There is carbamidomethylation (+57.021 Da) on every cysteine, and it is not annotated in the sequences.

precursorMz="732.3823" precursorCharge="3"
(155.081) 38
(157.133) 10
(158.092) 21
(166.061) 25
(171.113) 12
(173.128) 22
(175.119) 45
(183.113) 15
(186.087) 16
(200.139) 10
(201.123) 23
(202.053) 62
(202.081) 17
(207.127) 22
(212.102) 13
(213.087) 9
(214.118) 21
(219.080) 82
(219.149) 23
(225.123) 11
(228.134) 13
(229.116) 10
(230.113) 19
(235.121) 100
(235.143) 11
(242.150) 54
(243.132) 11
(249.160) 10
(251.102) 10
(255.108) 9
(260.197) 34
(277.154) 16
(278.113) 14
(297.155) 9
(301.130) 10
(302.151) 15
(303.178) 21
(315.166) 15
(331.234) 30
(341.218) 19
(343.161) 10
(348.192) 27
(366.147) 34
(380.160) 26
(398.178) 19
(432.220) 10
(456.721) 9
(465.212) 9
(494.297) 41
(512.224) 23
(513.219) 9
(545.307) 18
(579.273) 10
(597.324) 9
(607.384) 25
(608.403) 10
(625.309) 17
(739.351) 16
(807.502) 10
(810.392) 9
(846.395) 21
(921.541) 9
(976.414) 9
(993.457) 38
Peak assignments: 155.081 b2-CH4SO | 219.080 b2 | 260.197 y2 | 297.155 internal NSI-H2O | 302.151 b3-CH4SO | 315.166 internal NSI | 331.234 y3 | 348.192 internal IYA | 366.147 b3 | 465.212 b4 | 494.297 y4 | 512.224 internal PHYN | 607.384 y5 | 625.309 internal PHYNL | 739.351 internal PHYNLN | 807.502 y7 | 921.541 y8
Candidates:
1. AM[Oxidation]FVPHYNLNANSIIYALK, 50%
2. AM[Oxidation]FVPHYNLNANSILYALK, 50%
Leucine and isoleucine cannot be told apart here.
Neutral mass: 2194.125 Da

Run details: The peptides come from proteins digested with trypsin. Acquired with HCD fragmentation.